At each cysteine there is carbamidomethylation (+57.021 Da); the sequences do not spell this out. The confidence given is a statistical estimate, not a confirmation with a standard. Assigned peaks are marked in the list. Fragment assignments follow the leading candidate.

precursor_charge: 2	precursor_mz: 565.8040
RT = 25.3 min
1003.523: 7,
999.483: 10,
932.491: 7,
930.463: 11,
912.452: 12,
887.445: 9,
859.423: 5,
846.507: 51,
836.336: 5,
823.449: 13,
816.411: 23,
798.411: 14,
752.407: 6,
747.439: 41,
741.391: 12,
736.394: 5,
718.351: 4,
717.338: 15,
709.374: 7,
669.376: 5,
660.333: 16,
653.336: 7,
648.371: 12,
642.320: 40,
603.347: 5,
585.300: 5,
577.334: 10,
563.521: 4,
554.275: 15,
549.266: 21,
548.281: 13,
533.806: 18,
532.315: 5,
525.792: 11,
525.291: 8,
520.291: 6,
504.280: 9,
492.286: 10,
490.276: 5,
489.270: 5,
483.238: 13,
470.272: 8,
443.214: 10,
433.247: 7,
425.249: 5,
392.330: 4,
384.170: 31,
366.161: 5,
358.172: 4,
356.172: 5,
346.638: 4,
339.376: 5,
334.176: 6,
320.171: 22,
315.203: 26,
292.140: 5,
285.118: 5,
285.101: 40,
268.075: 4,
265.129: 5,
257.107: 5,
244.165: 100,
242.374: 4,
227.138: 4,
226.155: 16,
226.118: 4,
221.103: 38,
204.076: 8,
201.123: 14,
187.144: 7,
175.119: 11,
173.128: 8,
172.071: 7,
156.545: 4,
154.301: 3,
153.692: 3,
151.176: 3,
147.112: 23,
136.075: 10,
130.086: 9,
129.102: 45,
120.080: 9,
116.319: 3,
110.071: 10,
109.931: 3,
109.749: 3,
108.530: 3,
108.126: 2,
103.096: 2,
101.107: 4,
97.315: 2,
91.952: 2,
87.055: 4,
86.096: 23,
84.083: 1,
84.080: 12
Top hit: unknown
Measured neutral mass: 1129.593 Da

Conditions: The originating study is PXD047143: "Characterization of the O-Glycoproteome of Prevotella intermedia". The sample originates from Prevotella intermedia ATCC 25611 = DSM 20706. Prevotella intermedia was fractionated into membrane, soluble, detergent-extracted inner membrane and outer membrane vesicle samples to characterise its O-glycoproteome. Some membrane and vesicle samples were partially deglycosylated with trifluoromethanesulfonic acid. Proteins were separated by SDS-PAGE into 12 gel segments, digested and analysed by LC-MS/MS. Cleaved with trypsin. Instrument = Orbitrap Fusion Lumos.